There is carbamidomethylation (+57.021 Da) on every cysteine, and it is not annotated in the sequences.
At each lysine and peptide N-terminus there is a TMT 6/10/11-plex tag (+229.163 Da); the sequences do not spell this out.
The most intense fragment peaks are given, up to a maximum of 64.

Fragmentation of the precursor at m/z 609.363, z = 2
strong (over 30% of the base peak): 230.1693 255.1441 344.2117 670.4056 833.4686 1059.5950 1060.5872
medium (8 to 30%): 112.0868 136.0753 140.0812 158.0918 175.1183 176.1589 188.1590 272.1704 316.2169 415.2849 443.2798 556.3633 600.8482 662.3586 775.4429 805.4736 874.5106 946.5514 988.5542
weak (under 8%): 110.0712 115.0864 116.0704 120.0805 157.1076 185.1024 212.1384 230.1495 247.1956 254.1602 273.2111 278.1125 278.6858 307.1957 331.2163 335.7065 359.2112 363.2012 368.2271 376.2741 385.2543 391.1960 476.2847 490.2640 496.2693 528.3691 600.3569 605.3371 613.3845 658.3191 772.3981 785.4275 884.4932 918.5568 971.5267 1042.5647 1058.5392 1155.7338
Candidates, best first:
  NVIGGYIPR [0.99]
Calculated mass: 1216.7131 Da
Cleavages seen: 8 of 8
Organism: Nematostella vectensis
Observed mass: 1216.711 Da
Order not fixed by the main ion series: none
Matched peaks: y1 (175.1183), y2 (272.1704), y3 (385.2543), y5 (605.3371), y6 (662.3586), y7 (775.4429), y8 (874.5106), b1 (344.2117), b2 (443.2798), b3 (556.3633), b4 (613.3845), b5 (670.4056), b6 (833.4686), b7 (946.5514), y1-H2O (157.1076), y1-NH3 (158.0918), y2-H2O (254.1602), y2-NH3 (255.1441), y3-NH3 (368.2271), a1 (316.2169), a2 (415.2849), a3 (528.3691), a6 (805.4736), a7 (918.5568), precursor-H2O++ (600.3569), precursor-NH3++ (600.8482), internal GGY (278.1125), internal IGGY (391.1960), R-NH3 immonium (112.0868), Y immonium (136.0753), tag ion (230.1693)

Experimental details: The sample was sourced from Nematostella vectensis. Conditions of this sample: material: decellularized mesoglea (extracellular matrix). The protease here was trypsin. The measurements were made on Q Exactive.